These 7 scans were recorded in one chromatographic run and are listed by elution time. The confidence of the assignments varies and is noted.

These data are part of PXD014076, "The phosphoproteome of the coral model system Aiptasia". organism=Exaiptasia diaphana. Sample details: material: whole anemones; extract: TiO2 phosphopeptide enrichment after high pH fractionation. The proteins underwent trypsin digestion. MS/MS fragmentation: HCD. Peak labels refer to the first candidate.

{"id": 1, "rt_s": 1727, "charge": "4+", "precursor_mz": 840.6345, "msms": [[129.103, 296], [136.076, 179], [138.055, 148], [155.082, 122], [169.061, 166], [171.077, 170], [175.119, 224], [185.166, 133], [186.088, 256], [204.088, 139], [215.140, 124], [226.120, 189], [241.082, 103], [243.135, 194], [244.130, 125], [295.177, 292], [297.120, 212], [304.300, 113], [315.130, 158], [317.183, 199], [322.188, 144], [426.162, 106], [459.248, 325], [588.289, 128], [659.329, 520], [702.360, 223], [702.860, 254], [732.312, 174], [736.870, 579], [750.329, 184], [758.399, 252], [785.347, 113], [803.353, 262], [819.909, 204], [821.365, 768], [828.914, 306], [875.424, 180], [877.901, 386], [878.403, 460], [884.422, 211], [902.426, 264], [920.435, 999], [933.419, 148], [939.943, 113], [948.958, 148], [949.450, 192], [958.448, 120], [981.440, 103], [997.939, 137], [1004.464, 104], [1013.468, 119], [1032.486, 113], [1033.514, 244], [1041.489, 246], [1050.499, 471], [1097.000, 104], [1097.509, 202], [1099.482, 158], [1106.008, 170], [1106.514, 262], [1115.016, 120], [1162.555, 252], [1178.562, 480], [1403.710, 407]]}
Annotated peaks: 175.12 (y(1)+) | 322.19 (y(2)+) | 459.25 (y(3)+) | 588.29 (y(4)+) | 659.33 (y(5)+) | 758.40 (y(6)+) | 1050.50 (y(8)+) | 1178.56 (y(9)+) | 1403.71 (y(11)+) | 702.36 (y(11)++) | 877.90 (y(14)++) | 1099.48 (y(18)++) | 244.13 (b(2)+) | 750.33 (b(8)+) | 821.37 (b(9)+) | 920.44 (b(10)+) | 1033.51 (b(11)+) | 1162.56 (b(12)+) | 1032.49 (y(8)-H2O+) | 736.87 (y(12)-H3PO4++) | 828.91 (y(14)-H3PO4++) | 933.42 (y(15)-H2O++) | 997.94 (y(16)-H2O++) | 1115.02 (y(19)-H3PO4++) | 226.12 (b(2)-H2O+) | 732.31 (b(8)-H2O+) | 902.43 (b(10)-H2O+) | 1106.51 (b(22)-H3PO4++) | 317.18 (a(3)+) | 186.09 (internal GQ) | 215.14 (internal IE-CO) | 243.14 (internal IE) | 297.12 (internal EGQ-H2O) | 315.13 (internal EGQ) | 136.08 (Y immonium) | 702.86 (y(11)++ M+1) | 878.40 (y(14)++ M+1)
Top candidate: DKTSSSGSAVIEGQEEPSS[Phospho]PKQEYVAEHFR, probability 0.98
Molecular formula: C139H216N39O56P; Mass error: +2.9 ppm; Order taken from the database: D1-K2, T3-S8, G13-E16, P17-S19, P20-K21, E23-Y24

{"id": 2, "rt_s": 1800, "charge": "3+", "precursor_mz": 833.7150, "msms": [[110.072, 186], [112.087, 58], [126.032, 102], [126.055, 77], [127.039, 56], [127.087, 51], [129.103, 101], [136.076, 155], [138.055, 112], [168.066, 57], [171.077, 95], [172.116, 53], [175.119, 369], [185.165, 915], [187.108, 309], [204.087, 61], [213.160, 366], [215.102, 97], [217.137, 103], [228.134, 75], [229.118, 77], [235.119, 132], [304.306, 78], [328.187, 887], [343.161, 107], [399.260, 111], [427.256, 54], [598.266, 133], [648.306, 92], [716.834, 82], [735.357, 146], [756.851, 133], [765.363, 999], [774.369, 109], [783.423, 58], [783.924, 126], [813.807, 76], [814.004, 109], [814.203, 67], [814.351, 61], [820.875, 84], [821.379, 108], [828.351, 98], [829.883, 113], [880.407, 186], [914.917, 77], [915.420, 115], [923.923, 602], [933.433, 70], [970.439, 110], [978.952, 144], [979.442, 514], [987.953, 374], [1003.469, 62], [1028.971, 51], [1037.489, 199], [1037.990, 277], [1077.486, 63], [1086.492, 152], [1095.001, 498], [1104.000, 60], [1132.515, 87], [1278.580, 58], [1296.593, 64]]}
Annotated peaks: 175.12 (y(1)+) | 598.27 (y(4)+) | 828.35 (y(6)+) | 814.35 (y(12)++) | 213.16 (b(2)+) | 328.19 (b(3)+) | 427.26 (b(4)+) | 648.31 (y(10)-H3PO4++) | 716.83 (y(11)-H3PO4++) | 765.36 (y(12)-H3PO4++) | 829.88 (y(13)-H3PO4++) | 880.41 (y(14)-H3PO4++) | 923.92 (y(15)-H3PO4++) | 987.95 (y(16)-H3PO4++) | 1037.49 (y(17)-H3PO4++) | 1095.00 (y(18)-H3PO4++) | 185.17 (a(2)+) | 399.26 (a(4)+) | 187.11 (internal DV-CO) | 215.10 (internal DV) | 228.13 (internal VQ) | 229.12 (internal ID) | 235.12 (internal PH) | 343.16 (internal DVQ) | 110.07 (H immonium) | 112.09 (R-NH3 immonium) | 136.08 (Y immonium) | 1037.99 (y(17)-H3PO4++ M+1)
Top candidate: VIDVQSTEPHS[Phospho]LERTEYMER, probability 0.95
Molecular formula: C102H164N29O40PS; Mass error: +3.3 ppm; Order taken from the database: V1-I2, Q5-E8, P9-R14, T15-E16, Y17-E19

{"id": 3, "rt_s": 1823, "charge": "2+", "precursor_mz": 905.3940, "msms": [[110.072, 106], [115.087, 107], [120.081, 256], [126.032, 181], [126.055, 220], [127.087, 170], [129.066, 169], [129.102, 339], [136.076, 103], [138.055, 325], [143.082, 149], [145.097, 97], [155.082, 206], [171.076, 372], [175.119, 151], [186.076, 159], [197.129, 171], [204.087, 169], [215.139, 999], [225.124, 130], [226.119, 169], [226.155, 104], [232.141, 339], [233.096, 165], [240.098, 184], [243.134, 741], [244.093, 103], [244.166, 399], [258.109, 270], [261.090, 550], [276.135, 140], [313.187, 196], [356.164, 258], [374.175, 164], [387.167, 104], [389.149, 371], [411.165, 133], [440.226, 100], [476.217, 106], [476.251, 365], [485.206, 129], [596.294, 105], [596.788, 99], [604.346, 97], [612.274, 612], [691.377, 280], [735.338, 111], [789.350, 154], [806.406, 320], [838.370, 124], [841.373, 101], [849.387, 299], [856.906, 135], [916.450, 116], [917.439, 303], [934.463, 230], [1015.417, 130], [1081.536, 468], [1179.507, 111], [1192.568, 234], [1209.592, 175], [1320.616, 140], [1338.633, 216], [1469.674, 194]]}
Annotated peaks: 244.17 (y(2)+) | 411.17 (y(3)+) | 789.35 (y(6)+) | 1179.51 (y(9)+) | 243.13 (b(2)+) | 374.18 (b(3)+) | 129.10 (y(1)-H2O+) | 226.16 (y(2)-H2O+) | 313.19 (y(3)-H3PO4+) | 476.25 (y(4)-H3PO4+) | 604.35 (y(5)-H3PO4+) | 691.38 (y(6)-H3PO4+) | 806.41 (y(7)-H3PO4+) | 934.46 (y(8)-H3PO4+) | 1015.42 (y(8)-NH3+) | 1081.54 (y(9)-H3PO4+) | 1209.59 (y(10)-H3PO4+) | 1338.63 (y(11)-H3PO4+) | 1469.67 (y(12)-H3PO4+) | 735.34 (y(12)-H3PO4++) | 225.12 (b(2)-H2O+) | 356.16 (b(3)-H2O+) | 485.21 (b(4)-H2O+) | 215.14 (a(2)+) | 233.10 (internal ME-CO) | 240.10 (internal EQ-H2O) | 244.09 (internal QD) | 258.11 (internal EQ) | 261.09 (internal ME) | 276.14 (internal QF) | 389.15 (internal MEQ) | 120.08 (F immonium) | 136.08 (Y immonium)
Top candidate: EIMEQFQDSKYS[Phospho]PK, probability 0.99
Molecular formula: C76H117N18O29PS; Mass error: +2.3 ppm; Order taken from the database: E1-I2, E4-Q5, F6-D8, S9-Y11, P13-K14

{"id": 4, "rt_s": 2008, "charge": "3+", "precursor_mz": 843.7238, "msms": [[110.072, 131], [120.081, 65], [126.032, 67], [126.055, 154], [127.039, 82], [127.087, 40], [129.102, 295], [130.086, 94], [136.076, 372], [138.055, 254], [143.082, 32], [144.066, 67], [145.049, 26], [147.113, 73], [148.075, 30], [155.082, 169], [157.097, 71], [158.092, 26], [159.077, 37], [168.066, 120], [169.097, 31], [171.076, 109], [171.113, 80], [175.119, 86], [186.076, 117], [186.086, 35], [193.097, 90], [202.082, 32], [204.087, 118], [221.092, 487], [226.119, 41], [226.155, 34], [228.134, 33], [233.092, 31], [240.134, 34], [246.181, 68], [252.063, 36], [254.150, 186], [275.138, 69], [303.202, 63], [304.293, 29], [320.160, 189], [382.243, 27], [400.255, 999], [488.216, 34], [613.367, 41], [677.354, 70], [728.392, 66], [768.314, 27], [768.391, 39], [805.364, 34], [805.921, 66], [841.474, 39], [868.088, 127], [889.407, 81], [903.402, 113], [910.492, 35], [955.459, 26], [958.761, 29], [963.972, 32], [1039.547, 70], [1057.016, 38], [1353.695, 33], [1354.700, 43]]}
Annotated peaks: 147.11 (y(1)+) | 246.18 (y(2)+) | 303.20 (y(3)+) | 400.26 (y(4)+) | 613.37 (y(6)+) | 728.39 (y(7)+) | 841.47 (y(8)+) | 221.09 (b(2)+) | 320.16 (b(3)+) | 129.10 (y(1)-H2O+) | 130.09 (y(1)-NH3+) | 382.24 (y(4)-H2O+) | 910.49 (y(9)-H3PO4+) | 1039.55 (y(10)-H3PO4+) | 1353.70 (y(13)-H3PO4+) | 677.35 (y(13)-H3PO4++) | 805.92 (y(16)-H3PO4++) | 963.97 (y(19)-H3PO4++) | 488.22 (b(5)-NH3+) | 193.10 (a(2)+) | 127.09 (internal PG-CO) | 155.08 (internal PG) | 157.10 (internal GV) | 158.09 (internal AN-CO) | 171.11 (internal VA) | 186.09 (internal AN) | 202.08 (internal NS) | 228.13 (internal GVA) | 254.15 (internal VPG) | 136.08 (Y immonium) | 1354.70 (y(13)-H3PO4+ M+1)
Top candidate: YGVANSNDSGIGEKES[Phospho]LDNVPGVK, probability 0.99
Molecular formula: C103H166N29O43P; Mass error: +2.5 ppm; Order taken from the database: Y1-G2, A4-S16, N19-V20

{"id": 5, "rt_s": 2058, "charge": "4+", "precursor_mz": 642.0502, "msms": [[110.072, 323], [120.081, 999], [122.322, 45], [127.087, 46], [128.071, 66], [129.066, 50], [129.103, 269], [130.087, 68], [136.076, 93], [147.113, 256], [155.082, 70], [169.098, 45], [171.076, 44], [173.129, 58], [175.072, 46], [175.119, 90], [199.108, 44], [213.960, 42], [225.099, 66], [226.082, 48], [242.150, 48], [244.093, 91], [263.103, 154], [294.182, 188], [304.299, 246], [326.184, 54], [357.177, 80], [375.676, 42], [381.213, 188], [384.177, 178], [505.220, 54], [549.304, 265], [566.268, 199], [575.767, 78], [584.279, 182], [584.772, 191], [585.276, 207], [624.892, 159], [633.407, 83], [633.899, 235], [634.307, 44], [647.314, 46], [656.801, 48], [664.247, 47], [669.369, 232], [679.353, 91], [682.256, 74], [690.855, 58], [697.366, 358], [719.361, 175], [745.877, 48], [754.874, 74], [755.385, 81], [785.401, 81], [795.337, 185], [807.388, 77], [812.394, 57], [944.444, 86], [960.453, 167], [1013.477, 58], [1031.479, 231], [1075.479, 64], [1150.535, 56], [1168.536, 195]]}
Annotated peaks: 147.11 (y(1)+) | 294.18 (y(2)+) | 381.21 (y(3)+) | 549.30 (y(5)+) | 807.39 (y(7)+) | 944.44 (y(8)+) | 1031.48 (y(9)+) | 1168.54 (y(10)+) | 584.77 (y(10)++) | 634.31 (y(11)++) | 690.86 (y(12)++) | 719.36 (y(13)++) | 754.87 (y(14)++) | 812.39 (y(15)++) | 175.07 (b(2)+) | 682.26 (b(6)+) | 795.34 (b(7)+) | 129.10 (y(1)-H2O+) | 130.09 (y(1)-NH3+) | 1013.48 (y(9)-H2O+) | 1150.54 (y(10)-H2O+) | 575.77 (y(10)-H2O++) | 745.88 (y(14)-H2O++) | 244.09 (b(3)-H3PO4+) | 584.28 (b(6)-H3PO4+) | 664.25 (b(6)-H2O+) | 697.37 (b(7)-H3PO4+) | 129.07 (internal AG) | 169.10 (internal PA) | 225.10 (internal HS) | 242.15 (internal AGL) | 263.10 (internal FD) | 357.18 (internal DAGL) | 110.07 (H immonium) | 120.08 (F immonium) | 585.28 (y(10)++ M+1)
Top candidate: SSS[Phospho]RPSLFDAGLVHSHEEPASFK, probability 0.75; SS[Phospho]SRPSLFDAGLVHSHEEPASFK, probability 0.15; SSSRPS[Phospho]LFDAGLVHSHEEPASFK, probability 0.05
The doubt is over which residue is modified.

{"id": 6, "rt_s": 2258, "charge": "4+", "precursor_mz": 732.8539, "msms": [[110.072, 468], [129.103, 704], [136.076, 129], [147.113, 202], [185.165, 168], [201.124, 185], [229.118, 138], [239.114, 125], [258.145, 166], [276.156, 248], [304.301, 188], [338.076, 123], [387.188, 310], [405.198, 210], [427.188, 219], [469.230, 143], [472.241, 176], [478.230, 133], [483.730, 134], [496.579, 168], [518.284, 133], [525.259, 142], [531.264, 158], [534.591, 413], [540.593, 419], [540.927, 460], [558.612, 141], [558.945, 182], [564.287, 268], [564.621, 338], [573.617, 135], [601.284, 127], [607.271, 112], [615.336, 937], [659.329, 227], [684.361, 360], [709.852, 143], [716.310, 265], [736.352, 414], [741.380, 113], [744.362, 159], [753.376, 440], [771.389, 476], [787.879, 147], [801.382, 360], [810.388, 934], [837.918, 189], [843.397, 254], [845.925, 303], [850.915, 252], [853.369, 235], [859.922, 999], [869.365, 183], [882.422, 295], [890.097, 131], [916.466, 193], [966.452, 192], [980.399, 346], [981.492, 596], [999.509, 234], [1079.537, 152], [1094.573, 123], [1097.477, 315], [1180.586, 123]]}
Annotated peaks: 147.11 (y(1)+) | 276.16 (y(2)+) | 405.20 (y(3)+) | 518.28 (y(4)+) | 615.34 (y(5)+) | 869.37 (y(7)+) | 1097.48 (y(9)+) | 472.24 (b(4)+) | 601.28 (b(5)+) | 716.31 (b(6)+) | 853.37 (b(7)+) | 427.19 (b(7)++) | 966.45 (b(8)+) | 483.73 (b(8)++) | 1079.54 (b(9)+) | 1180.59 (b(10)+) | 659.33 (b(11)++) | 709.85 (b(12)++) | 810.39 (b(14)++) | 540.59 (b(14)+++) | 859.92 (b(15)++) | 573.62 (b(15)+++) | 916.47 (b(16)++) | 129.10 (y(1)-H2O+) | 258.15 (y(2)-H2O+) | 387.19 (y(3)-H2O+) | 684.36 (y(6)-H3PO4+) | 771.39 (y(7)-H3PO4+) | 980.40 (y(8)-H2O+) | 999.51 (y(9)-H3PO4+) | 531.26 (b(9)-H2O++) | 744.36 (b(13)-H2O++) | 801.38 (b(14)-H2O++) | 850.92 (b(15)-H2O++) | 201.12 (internal VE-CO) | 229.12 (internal VE) | 239.11 (internal TH) | 469.23 (internal PLEE) | 110.07 (H immonium) | 540.93 (b(14)+++ M+1)
Top candidate: DDKIEDHIITHTSNVIVESS[Phospho]PLEEK, probability 0.95; DDKIEDHIITHTSNVIVES[Phospho]SPLEEK, probability 0.05
The doubt is over which residue is modified.
Molecular formula: C122H199N32O49P; Mass error: +2.2 ppm; Order taken from the database: D1-I4, S13-N14, V17-E18, S19-S20

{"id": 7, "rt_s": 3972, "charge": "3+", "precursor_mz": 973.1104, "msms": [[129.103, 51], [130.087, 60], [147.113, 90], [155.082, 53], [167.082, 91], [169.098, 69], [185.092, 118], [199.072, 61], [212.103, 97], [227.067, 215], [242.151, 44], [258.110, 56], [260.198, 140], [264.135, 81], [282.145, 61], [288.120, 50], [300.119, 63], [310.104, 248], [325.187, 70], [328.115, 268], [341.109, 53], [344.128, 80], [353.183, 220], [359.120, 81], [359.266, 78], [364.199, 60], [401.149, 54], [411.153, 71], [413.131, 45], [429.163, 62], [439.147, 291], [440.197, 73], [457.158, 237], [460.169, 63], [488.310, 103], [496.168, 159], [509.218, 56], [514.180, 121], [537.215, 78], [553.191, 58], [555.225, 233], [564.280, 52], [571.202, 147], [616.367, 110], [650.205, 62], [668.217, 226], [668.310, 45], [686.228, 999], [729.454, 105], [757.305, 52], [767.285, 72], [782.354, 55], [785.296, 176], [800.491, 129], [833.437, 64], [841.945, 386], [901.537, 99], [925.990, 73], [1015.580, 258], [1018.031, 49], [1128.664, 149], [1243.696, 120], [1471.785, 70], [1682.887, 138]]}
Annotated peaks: 147.11 (y(1)+) | 260.20 (y(2)+) | 359.27 (y(3)+) | 488.31 (y(4)+) | 616.37 (y(5)+) | 729.45 (y(6)+) | 800.49 (y(7)+) | 901.54 (y(8)+) | 1015.58 (y(9)+) | 1128.66 (y(10)+) | 1243.70 (y(11)+) | 1471.79 (y(13)+) | 1682.89 (y(16)+) | 841.95 (y(16)++) | 925.99 (y(18)++) | 1018.03 (y(20)++) | 129.10 (y(1)-H2O+) | 130.09 (y(1)-NH3+) | 833.44 (y(16)-NH3++) | 227.07 (b(2)-H3PO4+) | 328.12 (b(3)-H3PO4+) | 457.16 (b(4)-H3PO4+) | 514.18 (b(5)-H3PO4+) | 571.20 (b(6)-H3PO4+) | 686.23 (b(7)-H3PO4+) | 785.30 (b(8)-H3PO4+) | 155.08 (internal PG) | 167.08 (internal PS-H2O) | 169.10 (internal PA) | 185.09 (internal PS) | 212.10 (internal PGG) | 242.15 (internal LQ) | 258.11 (internal QE) | 264.14 (internal PSP-H2O) | 282.15 (internal PSP) | 288.12 (internal TEG) | 344.13 (internal PMD) | 353.18 (internal PSPA) | 359.12 (internal EGGD) | 401.15 (internal GPMD) | 440.20 (internal PGGPM) | 555.23 (internal PGGPMD)
Top candidate: [Acetyl]-S[Phospho]DTEGGDVPSPAPGGPMDINTALQEVLK, probability 0.75; [Acetyl]-SDT[Phospho]EGGDVPSPAPGGPMDINTALQEVLK, probability 0.20
The doubt is over which residue is modified.